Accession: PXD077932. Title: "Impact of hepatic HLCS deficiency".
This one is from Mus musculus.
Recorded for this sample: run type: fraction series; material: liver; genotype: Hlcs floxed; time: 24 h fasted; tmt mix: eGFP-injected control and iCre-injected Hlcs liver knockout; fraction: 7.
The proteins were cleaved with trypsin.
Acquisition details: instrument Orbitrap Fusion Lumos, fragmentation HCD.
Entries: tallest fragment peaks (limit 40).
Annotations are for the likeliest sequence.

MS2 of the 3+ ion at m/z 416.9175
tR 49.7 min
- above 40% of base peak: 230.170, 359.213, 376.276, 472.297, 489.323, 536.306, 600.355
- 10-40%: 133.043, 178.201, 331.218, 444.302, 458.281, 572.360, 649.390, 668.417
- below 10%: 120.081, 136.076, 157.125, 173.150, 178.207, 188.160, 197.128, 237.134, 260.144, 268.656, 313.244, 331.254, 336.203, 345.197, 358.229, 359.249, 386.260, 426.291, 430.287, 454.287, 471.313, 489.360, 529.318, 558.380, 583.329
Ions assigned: 133.043 = immonium C(cam) | 230.170 = tag ion | 345.197 = b1 | 359.249 = y1-17 | 376.276 = y1 | 430.287 = a2 | 458.281 = b2 | 489.360 = y2 | 529.318 = b3 | 572.360 = a4 | 600.355 = b4 | 649.390 = y3
Hits:
1. (+229.16)-DLAAC(+57.02)IK(+229.16) (favoured)
2. (+229.16)-EAVAIC(+57.02)K(+229.16) (outside chance)